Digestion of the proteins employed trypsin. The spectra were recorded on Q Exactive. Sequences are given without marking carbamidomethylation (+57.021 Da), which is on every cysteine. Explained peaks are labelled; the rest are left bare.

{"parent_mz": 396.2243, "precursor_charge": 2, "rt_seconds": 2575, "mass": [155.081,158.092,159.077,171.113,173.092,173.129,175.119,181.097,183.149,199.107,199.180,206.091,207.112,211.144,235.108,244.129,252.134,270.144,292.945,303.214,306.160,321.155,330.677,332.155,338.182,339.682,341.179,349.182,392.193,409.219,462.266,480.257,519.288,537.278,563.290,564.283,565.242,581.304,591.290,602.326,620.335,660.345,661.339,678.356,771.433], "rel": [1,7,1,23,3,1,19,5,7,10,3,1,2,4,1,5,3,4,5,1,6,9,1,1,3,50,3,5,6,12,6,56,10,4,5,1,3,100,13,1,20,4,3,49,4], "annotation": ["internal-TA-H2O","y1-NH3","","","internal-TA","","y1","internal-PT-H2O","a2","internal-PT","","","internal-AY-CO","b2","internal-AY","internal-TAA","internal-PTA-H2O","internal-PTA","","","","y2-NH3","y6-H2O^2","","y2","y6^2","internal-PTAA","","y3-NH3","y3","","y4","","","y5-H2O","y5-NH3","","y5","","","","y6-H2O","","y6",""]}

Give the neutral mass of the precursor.
790.434 Da, obtained as 2 × (m/z − 1.00728).

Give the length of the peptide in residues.
The peptide is 7 residues long.

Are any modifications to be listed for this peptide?
None to report.

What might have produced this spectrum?
IPTAAYR
P(correct): 99%
Competing matches: nothing close
Probably co-isolated: GITGLSSR [z=2] - 171.113 b2, 349.182 y3, 462.266 y4, 519.288 y5, 620.335 y6